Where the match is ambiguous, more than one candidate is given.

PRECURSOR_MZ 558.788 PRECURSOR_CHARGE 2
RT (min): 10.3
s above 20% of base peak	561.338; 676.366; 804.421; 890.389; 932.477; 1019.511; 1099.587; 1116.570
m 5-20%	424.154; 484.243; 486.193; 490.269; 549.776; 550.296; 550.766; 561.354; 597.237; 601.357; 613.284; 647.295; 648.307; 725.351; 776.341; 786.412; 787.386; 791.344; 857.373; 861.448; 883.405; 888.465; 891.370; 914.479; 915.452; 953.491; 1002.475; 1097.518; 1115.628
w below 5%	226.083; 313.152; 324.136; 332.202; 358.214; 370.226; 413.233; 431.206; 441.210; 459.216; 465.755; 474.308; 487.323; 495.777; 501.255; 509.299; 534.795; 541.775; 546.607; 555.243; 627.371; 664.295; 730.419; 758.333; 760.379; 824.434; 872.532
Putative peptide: PSQQDSVTVR
Conf.: 99%
Elemental formula: C45H77N15O18
Theoretical neutral mass: 1115.5571 Da
Share of listed intensity explained: 57%
Backbone bonds with an ion: 6 of 9
Stretches of unproven order: V7-R10
Explained peaks: b3 313.152 | y3-NH3 358.214 | b4 441.210 | y4 474.308 | y9-H2O++ 501.255 | parent-H2O++ 549.776 | y5 561.338 | y6 676.366 | y7-H2O 786.412 | y7-NH3 787.386 | y7 804.421 | y8-H2O 914.479 | y8-NH3 915.452 | y8 932.477 | y9-NH3 1002.475 | y9 1019.511 | parent 1116.570

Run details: The sample analysed here came from Adineta vaga. Sample conditions: material: whole animal soluble protein extract. The digest was prepared with trypsin. The peptides were measured on timsTOF Pro.